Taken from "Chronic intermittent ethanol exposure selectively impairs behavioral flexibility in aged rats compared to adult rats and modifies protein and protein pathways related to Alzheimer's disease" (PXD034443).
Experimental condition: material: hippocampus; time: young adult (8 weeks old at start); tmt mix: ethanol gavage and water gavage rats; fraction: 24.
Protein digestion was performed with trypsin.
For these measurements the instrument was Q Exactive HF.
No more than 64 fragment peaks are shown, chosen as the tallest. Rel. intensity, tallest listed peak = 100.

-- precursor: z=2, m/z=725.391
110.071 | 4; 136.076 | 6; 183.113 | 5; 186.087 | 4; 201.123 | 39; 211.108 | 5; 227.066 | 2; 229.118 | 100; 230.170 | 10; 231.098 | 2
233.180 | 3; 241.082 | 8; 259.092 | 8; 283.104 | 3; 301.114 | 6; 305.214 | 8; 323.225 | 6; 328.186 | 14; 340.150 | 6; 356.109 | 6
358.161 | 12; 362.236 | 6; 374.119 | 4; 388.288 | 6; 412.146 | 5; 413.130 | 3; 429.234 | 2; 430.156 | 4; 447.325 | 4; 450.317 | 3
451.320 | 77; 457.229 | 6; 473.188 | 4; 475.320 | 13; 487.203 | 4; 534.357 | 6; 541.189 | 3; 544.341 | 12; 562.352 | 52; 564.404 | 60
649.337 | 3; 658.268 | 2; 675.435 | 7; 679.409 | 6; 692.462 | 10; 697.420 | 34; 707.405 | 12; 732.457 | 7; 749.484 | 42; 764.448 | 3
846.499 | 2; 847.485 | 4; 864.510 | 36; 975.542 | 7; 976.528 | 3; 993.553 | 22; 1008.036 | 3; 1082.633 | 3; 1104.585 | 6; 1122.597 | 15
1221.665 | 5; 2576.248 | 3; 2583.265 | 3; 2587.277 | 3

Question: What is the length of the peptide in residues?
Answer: The peptide is 10 residues long.

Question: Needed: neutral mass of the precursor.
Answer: Subtract 1.00728 from the m/z and multiply the result by 2: 1448.767 Da.

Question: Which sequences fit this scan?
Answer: VEVEEDGQLK[+304.2071] [very strong]

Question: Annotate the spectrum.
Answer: 451.32 y1 +K[+304.2071] | 564.40 y2 +L | 692.46 y3 +Q | 749.48 y4 +G | 864.51 y5 +D | 993.55 y6 +E | 1122.60 y7 +E | 1221.67 y8 +V | 229.12 b2 +VE | 328.19 b3 +V | 457.23 b4 +E | 675.44 y3-NH3 | 732.46 y4-NH3 | 846.50 y5-H2O | 847.49 y5-NH3 | 975.54 y6-H2O | 976.53 y6-NH3 | 1104.59 y7-H2O | 211.11 b2-H2O | 201.12 a2 | 429.23 a4 | 186.09 internal GQ | 231.10 internal EE-CO | 241.08 internal EE-H2O | 259.09 internal EE | 301.11 internal DGQ | 340.15 internal EVE-H2O | 356.11 internal EED-H2O | 358.16 internal EVE | 374.12 internal EED | 430.16 internal EDGQ | 473.19 internal VEED | 487.20 internal EVEE | 305.21 cleaved tag